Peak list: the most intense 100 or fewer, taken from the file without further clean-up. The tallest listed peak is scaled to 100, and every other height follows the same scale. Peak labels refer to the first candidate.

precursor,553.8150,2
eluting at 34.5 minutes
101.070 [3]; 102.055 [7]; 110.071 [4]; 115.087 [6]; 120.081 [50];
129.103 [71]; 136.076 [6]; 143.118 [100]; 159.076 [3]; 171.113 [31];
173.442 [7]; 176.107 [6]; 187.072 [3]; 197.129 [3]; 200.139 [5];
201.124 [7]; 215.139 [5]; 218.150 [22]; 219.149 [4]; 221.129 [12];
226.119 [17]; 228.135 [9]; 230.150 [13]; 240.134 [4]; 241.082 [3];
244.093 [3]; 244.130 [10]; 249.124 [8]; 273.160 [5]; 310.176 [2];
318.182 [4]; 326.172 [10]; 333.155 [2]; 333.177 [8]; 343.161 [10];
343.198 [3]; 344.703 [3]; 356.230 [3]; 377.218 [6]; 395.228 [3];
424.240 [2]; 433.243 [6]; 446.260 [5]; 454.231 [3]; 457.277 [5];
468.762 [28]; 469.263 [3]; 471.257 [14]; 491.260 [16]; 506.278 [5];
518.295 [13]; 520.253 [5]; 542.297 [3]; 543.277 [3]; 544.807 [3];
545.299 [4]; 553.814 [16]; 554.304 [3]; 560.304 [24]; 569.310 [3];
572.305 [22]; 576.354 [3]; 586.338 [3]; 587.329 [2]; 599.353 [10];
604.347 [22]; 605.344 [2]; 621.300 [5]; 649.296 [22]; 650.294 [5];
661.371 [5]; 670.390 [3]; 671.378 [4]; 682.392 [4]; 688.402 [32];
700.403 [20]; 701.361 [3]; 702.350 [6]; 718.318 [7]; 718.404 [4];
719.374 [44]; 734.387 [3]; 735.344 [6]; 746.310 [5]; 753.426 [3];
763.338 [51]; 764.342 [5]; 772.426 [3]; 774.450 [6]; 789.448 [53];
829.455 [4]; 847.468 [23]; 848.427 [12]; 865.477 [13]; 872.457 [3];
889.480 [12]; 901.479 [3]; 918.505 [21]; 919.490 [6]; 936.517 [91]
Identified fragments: a2+ (143.118) | y8+ (936.517) | y7+ (789.448) | Imm-F (120.081) | y6+ (688.402) | b2+ (171.113) | y8++ (468.762) | y5+ (560.304) | y2+ (218.150) | y8-H2O+ (918.505) | precursor++ (553.814) | internal-FTKN (491.260) | internal-KNLD (471.257) | y9++ (518.295) | internal-TK (230.150) | internal-FT-CO (221.129) | b8+ (889.480) | internal-DK (244.130) | internal-NLD (343.161) | internal-NL (228.135) | internal-FT (249.124) | y3+ (333.177) | y2-NH3+ (201.124) | internal-FTK (377.218) | y8-NH3+ (919.490) | b7+ (774.450) | b6+ (661.371) | y4+ (446.260) | y2-H2O+ (200.139) | internal-TKNL (457.277) | b3+ (318.182) | y6-NH3+ (671.378) | precursor-NH3++ (545.299) | internal-KNL (356.230) | y7-NH3+ (772.426) | y6++ (344.703) | y5-H2O+ (542.297) | y7++ (395.228) | y6-H2O+ (670.390) | precursor-H2O++ (544.807) | y8++ 13C (469.263) | y5-NH3+ (543.277) | b8-NH3+ (872.457)
First choice: AVFTKNLDKA 99%
Modifications: none
Monoisotopic mass: 1105.6132 Da
Precursor error: +2.1 ppm
Intensity explained: 57%
Bond coverage: 8 of 9
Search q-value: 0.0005
Species: Homo sapiens
Measured neutral mass: 1105.615 Da
Residues whose order the peaks leave open: K9-A10

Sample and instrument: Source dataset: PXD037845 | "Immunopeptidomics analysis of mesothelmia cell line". The sample comes from Homo sapiens. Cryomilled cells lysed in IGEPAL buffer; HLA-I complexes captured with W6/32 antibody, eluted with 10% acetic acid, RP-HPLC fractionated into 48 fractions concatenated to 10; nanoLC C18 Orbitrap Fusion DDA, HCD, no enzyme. No protease digestion was performed before the peptides were measured. Analysis was carried out on Orbitrap Fusion.